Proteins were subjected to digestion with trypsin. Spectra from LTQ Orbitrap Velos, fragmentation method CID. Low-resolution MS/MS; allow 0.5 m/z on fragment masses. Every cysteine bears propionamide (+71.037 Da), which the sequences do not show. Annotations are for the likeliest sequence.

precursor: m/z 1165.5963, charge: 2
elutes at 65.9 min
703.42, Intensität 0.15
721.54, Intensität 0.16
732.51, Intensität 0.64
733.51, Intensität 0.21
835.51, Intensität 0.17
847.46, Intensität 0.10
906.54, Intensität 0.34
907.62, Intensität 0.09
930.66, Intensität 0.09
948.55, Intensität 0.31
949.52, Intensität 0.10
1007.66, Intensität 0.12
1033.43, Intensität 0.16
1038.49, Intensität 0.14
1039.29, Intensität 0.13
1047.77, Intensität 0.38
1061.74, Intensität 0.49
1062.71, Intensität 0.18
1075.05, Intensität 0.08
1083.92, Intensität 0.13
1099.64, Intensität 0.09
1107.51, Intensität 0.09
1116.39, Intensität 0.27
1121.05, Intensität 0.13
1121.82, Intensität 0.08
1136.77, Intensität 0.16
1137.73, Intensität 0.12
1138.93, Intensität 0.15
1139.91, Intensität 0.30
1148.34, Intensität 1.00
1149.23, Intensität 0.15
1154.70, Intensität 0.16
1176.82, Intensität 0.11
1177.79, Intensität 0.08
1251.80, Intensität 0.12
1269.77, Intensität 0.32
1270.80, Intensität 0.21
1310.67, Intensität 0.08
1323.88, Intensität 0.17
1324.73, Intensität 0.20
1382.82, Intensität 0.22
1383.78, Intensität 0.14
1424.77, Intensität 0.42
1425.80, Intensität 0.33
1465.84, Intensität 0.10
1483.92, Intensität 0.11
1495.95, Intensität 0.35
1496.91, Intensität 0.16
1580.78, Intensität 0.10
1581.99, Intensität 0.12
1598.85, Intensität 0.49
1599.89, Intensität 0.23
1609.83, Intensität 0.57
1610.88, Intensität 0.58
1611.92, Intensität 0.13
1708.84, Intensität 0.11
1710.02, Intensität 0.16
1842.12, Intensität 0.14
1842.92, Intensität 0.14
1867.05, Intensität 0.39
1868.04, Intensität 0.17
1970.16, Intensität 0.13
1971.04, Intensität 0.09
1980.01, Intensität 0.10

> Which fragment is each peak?
703.42 b8-H2O; 721.54 b8; 732.51 y6; 733.51 y6+i; 835.51 b9; 847.46 y7; 906.54 b10; 907.62 b10+i; 930.66 y8-H2O; 948.55 y8; 949.52 y8+i; 1007.66 b11; 1047.77 y20(2+); 1061.74 y9; 1062.71 y9+i; 1116.39 y21(2+); 1136.77 b12-H2O; 1137.73 b12-H2O+i; 1154.70 b12; 1176.82 y10; 1177.79 y10+i; 1251.80 b13-H2O; 1269.77 b13; 1270.80 b13+i; 1323.88 y11; 1382.82 b14; 1383.78 b14+i; 1424.77 y12; 1425.80 y12+i; 1465.84 b15-H2O; 1483.92 b15; 1495.95 y13; 1496.91 y13+i; 1580.78 b16-H2O; 1598.85 b16; 1599.89 b16+i; 1609.83 y14; 1610.88 y14+i; 1708.84 y15; 1842.12 b18; 1842.92 b18+i; 1867.05 y17; 1868.04 y17+i; 1970.16 b19; 1971.04 b19+i; 1980.01 y18

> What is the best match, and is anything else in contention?
VHGGLGTVNATFDLTDGWQLTK
Estimated probability: 0.99

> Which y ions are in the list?
y6, y7, y8, y9, y10, y11, y12, y13, y14, y15, y17, y18, y20 and y21.

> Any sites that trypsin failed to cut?
The peptide contains none.

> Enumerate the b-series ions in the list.
b8, b9, b10, b11, b12, b13, b14, b15, b16, b18 and b19.

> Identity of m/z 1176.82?
mz=1176.82; ion=y10; description=the last 10 residues (DLTDGWQLTK), charge 1+